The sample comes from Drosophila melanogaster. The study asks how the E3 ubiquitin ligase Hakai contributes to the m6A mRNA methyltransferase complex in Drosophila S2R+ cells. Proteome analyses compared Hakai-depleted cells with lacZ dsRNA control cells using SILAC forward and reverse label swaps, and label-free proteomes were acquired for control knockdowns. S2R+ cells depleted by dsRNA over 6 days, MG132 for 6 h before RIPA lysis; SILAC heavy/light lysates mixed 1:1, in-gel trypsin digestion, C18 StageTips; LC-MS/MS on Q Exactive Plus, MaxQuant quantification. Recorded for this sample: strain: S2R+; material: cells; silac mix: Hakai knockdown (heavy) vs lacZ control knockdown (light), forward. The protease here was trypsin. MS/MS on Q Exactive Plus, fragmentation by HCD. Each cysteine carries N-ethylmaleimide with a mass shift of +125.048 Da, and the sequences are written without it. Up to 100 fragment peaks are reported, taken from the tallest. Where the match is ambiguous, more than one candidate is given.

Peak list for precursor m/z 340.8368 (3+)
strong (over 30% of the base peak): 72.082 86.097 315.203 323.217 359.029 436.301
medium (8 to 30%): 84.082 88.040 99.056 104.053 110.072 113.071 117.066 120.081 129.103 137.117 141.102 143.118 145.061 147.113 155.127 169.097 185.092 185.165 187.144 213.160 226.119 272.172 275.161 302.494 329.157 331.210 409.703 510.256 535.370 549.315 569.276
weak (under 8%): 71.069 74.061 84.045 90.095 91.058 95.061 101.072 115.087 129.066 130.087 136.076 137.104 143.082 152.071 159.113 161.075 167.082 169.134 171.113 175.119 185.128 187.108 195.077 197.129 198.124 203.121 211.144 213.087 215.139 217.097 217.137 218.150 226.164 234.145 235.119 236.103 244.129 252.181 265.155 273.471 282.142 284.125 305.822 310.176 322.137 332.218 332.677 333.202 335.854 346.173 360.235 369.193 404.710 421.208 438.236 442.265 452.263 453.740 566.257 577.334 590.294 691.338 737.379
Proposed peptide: DPAGMPHPAK
Conf.: very high
Other possibilities: none
Precursor error: +2.7 ppm
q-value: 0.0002
Stretches of unproven order: G4-M5
What each peak is: 74.061 y1 2+; 84.082 immonium K-NH3; 88.040 a1; 104.053 immonium M; 110.072 immonium H; 129.103 y1-H2O; 130.087 y1-NH3; 147.113 y1; 185.092 a2; 195.077 b2-H2O; 213.087 b2; 218.150 y2; 275.161 y5 2+; 284.125 b3; 302.494 y9 3+; 315.203 y3; 369.193 y7 2+; 404.710 y8 2+; 452.263 y4; 549.315 y5; 737.379 y7